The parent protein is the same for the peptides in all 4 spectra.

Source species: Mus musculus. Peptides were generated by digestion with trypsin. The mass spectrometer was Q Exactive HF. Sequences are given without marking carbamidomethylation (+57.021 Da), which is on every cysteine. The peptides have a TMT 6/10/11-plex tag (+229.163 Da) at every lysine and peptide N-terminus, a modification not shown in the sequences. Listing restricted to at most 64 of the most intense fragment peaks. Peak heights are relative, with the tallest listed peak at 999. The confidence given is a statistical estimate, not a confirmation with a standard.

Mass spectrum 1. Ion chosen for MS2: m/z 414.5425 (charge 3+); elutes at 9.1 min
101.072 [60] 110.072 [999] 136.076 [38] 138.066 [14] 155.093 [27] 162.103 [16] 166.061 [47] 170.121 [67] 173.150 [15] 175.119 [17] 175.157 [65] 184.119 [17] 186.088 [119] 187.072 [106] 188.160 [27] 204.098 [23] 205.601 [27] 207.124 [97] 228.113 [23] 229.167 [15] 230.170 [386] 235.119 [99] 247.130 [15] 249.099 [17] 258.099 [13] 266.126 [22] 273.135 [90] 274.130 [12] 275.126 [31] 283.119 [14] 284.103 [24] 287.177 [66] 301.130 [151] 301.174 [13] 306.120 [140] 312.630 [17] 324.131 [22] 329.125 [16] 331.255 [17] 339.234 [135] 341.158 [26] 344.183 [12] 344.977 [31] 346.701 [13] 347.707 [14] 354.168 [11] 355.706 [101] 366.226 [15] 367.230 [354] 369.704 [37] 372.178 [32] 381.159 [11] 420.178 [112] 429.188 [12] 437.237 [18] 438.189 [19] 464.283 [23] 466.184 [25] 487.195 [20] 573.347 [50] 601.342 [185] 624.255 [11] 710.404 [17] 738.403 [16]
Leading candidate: HPHHYHQG
Confidence: 99%
Labelled peaks: 101.072: immonium Q | 110.072: immonium H | 136.076: immonium Y | 184.119: b1++ | 186.088: y2-H2O | 187.072: y2-NH3 | 204.098: y2 | 207.124: internal-PH-CO | 230.170: intact tag | 235.119: internal-PH | 247.130: internal-HH-CO | 266.126: internal-HQ | 273.135: internal-HY-CO | 275.126: internal-HH | 301.130: internal-HY | 301.174: b3++ | 312.630: y5-NH3++ | 324.131: y3-NH3 | 339.234: a1 | 341.158: y3 | 367.230: b1 | 369.704: b4++ | 372.178: internal-PHH | 381.159: y6-NH3++ | 429.188: internal-YHQ | 438.189: internal-HHY | 464.283: b2 | 487.195: y4-NH3 | 573.347: a3 | 601.342: b3 | 624.255: y5-NH3 | 710.404: a4 | 738.403: b4

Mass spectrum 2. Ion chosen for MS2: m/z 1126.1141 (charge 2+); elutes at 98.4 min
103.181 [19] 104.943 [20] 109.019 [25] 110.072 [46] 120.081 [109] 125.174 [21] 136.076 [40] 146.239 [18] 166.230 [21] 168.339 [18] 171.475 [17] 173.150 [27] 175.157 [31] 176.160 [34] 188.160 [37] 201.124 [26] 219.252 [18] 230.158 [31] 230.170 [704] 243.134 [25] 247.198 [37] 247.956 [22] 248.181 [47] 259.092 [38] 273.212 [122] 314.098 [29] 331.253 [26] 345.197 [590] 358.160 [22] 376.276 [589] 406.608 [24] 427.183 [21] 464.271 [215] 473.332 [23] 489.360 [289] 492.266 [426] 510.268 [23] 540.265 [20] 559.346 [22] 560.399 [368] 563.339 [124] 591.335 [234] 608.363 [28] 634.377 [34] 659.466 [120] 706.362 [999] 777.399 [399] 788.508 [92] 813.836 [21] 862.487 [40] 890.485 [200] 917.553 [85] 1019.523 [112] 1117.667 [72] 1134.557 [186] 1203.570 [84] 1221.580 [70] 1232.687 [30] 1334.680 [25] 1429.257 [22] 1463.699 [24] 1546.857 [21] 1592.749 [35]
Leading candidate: DFVDALEDSLEEVALK
Confidence: 99%
Labelled peaks: 120.081: immonium F | 201.124: internal-SL | 230.170: intact tag | 243.134: internal-LE | 259.092: internal-EE | 345.197: b1 | 358.160: internal-LED | 376.276: y1 | 464.271: a2 | 489.360: y2 | 492.266: b2 | 560.399: y3 | 563.339: a3 | 591.335: b3 | 659.466: y4 | 706.362: b4 | 777.399: b5 | 788.508: y5 | 862.487: a6 | 890.485: b6 | 917.553: y6 | 1019.523: b7 | 1117.667: y8 | 1134.557: b8 | 1203.570: b9-H2O | 1221.580: b9 | 1232.687: y9 | 1334.680: b10 | 1463.699: b11 | 1592.749: b12

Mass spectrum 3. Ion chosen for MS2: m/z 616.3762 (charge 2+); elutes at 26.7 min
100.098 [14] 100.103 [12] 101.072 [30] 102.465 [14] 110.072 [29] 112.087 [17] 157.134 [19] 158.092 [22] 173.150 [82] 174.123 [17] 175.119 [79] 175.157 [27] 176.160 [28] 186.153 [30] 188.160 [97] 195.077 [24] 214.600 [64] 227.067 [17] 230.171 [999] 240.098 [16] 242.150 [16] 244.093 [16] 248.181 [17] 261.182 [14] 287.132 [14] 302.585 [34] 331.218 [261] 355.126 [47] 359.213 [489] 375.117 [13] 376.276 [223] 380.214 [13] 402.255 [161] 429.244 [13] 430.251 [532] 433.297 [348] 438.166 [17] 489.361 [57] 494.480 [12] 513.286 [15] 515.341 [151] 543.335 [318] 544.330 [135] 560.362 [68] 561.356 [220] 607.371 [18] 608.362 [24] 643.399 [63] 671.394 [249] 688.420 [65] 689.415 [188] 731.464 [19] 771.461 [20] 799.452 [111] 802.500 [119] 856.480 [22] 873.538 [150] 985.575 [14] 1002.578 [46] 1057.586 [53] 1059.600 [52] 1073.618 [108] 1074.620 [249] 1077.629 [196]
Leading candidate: EALQQGK
Confidence: 99%
Labelled peaks: 101.072: immonium Q | 230.171: intact tag | 242.150: internal-LQ | 331.218: a1 | 359.213: b1 | 376.276: y1 | 402.255: a2 | 430.251: b2 | 433.297: y2 | 515.341: a3 | 543.335: b3 | 544.330: y3-NH3 | 561.356: y3 | 607.371: precursor-H2O++ | 643.399: a4 | 671.394: b4 | 689.415: y4 | 771.461: a5 | 799.452: b5 | 802.500: y5 | 856.480: b6 | 873.538: y6

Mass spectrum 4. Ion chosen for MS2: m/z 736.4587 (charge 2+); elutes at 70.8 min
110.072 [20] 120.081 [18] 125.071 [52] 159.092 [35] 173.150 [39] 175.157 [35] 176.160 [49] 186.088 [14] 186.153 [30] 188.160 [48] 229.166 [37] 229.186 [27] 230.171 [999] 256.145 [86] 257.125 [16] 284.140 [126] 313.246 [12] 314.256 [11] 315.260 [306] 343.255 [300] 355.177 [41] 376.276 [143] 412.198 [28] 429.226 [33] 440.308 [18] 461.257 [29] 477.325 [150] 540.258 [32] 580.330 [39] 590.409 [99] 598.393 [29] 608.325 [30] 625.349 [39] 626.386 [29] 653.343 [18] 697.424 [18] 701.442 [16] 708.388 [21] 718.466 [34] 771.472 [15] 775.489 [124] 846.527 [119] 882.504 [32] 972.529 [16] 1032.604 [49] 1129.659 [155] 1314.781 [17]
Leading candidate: LPWAGQLTK
Confidence: 99%
Labelled peaks: 159.092: immonium W | 186.088: internal-GQ | 230.171: intact tag | 256.145: internal-PW-CO | 257.125: internal-AGQ | 284.140: internal-PW | 315.260: a1 | 343.255: b1 | 355.177: internal-PWA | 376.276: y1 | 412.198: internal-PWAG | 440.308: b2 | 477.325: y2 | 540.258: internal-PWAGQ | 590.409: y3 | 598.393: a3 | 626.386: b3 | 653.343: internal-PWAGQL | 697.424: b4 | 701.442: y4-NH3 | 718.466: y4 | 775.489: y5 | 846.527: y6 | 882.504: b6 | 1032.604: y7 | 1129.659: y8

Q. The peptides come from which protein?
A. Pre-B-cell leukemia transcription factor-interacting protein 1 (Pbxip1, Q3TVI8).

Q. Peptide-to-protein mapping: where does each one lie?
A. EALQQGK (315-321), LPWAGQLTK (622-630), DFVDALEDSLEEVALK (654-669), HPHHYHQG (720-727).

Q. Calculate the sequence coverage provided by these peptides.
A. covered=40; length=727 residues; coverage=6%